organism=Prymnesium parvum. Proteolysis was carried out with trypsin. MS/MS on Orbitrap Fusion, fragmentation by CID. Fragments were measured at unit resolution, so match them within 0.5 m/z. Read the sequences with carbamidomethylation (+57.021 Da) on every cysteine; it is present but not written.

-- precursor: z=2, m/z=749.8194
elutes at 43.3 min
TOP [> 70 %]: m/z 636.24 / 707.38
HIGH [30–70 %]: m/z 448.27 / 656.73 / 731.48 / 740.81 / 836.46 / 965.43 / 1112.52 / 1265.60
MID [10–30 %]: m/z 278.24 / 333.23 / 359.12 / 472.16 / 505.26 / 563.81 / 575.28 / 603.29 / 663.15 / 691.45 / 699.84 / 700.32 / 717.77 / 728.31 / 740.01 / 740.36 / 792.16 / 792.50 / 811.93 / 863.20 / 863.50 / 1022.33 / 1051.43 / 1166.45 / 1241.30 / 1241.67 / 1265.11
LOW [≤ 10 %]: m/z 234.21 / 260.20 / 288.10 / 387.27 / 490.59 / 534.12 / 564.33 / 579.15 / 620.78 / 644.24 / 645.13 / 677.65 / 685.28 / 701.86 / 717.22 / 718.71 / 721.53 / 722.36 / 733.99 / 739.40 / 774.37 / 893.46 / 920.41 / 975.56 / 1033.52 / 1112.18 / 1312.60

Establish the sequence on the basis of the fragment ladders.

With m/z 749.8194 and charge 2+, the precursor has a neutral mass of 1497.624 Da.

Reading the y ions from the C-terminus, with water plus a proton (19.018) as the start:
y2 234.21: +215.19 = tentatively K/Q + S, or N + T, order unknown
y3 333.23: +99.02 = V
y4 448.27: +115.04 = D
y5 579.15: +130.88 = M
y6 636.24: +57.09 = G
y7 707.38: +71.14 = A
y8 836.46: +129.08 = E
y9 965.43: +128.97 = E
y10 1112.52: +147.09 = possibly F, or M(+15.99)
y11 1241.67: +129.15 = E
y12 1312.60: +70.93 = A
Taking the last y ion from MH+ leaves 186.03 = tentatively W, or A + D, or E + G, or S + V, order unknown

Stepping through the b ions from the N-terminus, beginning from a proton (1.007):
b 387.27: +386.26 = residues left unassigned
b 534.12: +146.85 = possibly F, or M(+15.99)
b 663.15: +129.03 = E
b 863.50: +200.35 = tentatively A + E, or L/I + S, or T + V, order unknown
b 920.41: +56.91 = G
b 1051.43: +131.02 = M
b 1166.45: +115.02 = D
b 1265.60: +99.15 = V
(MH+ - H2O) less the final b ion: 215.02 = tentatively K/Q + S, or N + T, order unknown

Result: (186.03 Da)AE(146.85 Da)EEAGMDV(215.19 Da), incomplete where a mass is shown.

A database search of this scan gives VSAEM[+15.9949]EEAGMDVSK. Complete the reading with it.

The gap of 186.03 is VS, calculated 186.100.
The gap of 146.85 is M[+15.9949], calculated 147.035.
The gap of 215.19 is SK, calculated 215.127.
The whole peptide comes to 1497.633 Da, against 1497.624 measured.

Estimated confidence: 99%
Annotation:
234.21 y2
333.23 y3
448.27 y4
579.15 y5
636.24 y6
707.38 y7
836.46 y8
965.43 y9
1112.52 y10
1241.67 y11
1312.60 y12
656.73 y12^2+
700.32 y13^2+
387.27 b4
534.12 b5
663.15 b6
863.50 b8
920.41 b9
1051.43 b10
1166.45 b11
1265.60 b12
774.37 b7-H2O
359.12 a4
740.81 precursor-H2O^2+